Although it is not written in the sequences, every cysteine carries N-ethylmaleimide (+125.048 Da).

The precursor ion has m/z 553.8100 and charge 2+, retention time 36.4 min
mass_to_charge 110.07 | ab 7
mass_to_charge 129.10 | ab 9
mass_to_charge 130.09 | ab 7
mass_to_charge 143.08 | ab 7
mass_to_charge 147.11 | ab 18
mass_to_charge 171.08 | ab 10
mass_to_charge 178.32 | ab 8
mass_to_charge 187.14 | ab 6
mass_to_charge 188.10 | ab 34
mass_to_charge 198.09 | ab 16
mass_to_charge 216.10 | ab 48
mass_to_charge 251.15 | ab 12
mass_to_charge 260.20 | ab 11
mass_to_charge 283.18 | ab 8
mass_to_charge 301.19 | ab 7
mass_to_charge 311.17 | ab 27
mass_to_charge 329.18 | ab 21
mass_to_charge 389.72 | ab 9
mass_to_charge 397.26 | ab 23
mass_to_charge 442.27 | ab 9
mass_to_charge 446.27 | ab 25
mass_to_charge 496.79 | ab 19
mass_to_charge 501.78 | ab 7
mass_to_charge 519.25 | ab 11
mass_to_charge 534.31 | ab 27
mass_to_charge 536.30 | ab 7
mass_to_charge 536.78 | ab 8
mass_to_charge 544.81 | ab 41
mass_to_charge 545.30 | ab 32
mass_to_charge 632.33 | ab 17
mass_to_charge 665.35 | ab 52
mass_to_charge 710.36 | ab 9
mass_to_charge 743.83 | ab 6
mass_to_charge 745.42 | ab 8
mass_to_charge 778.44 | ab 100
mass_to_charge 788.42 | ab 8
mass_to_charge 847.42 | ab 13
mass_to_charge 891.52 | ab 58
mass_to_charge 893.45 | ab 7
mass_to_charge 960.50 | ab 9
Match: NTILMHHIK
Posterior probability: 0.99
Modified residues: none | Explained intensity: 86% | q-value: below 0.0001 | Precursor neutral mass: 1105.605 Da
Peaks accounted for: 110.07 [immonium H], 129.10 [y1-H2O+], 130.09 [y1-NH3+], 147.11 [y1+], 188.10 [a2+], 198.09 [b2-H2O+], 216.10 [b2+], 251.15 [internal-HI], 260.20 [y2+], 301.19 [a3+], 311.17 [b3-H2O+], 329.18 [b3+], 389.72 [y6++], 397.26 [y3+], 442.27 [b4+], 446.27 [y7++], 496.79 [y8++], 519.25 [internal-LMHH], 534.31 [y4+], 544.81 [prec-H2O++], 545.30 [prec-NH3++], 665.35 [y5+], 710.36 [b6+], 778.44 [y6+], 847.42 [b7+], 891.52 [y7+], 960.50 [b8+]

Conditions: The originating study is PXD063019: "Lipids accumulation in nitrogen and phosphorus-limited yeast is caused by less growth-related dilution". Species in the dataset: Yarrowia lipolytica and Rhodotorula toruloides. Recorded for this sample: strain: IFO0880; material: cells; method: label-free data-dependent acquisition, Orbitrap Fusion Lumos. Peptides were generated by digestion with trypsin. Ion dissociation was performed by HCD.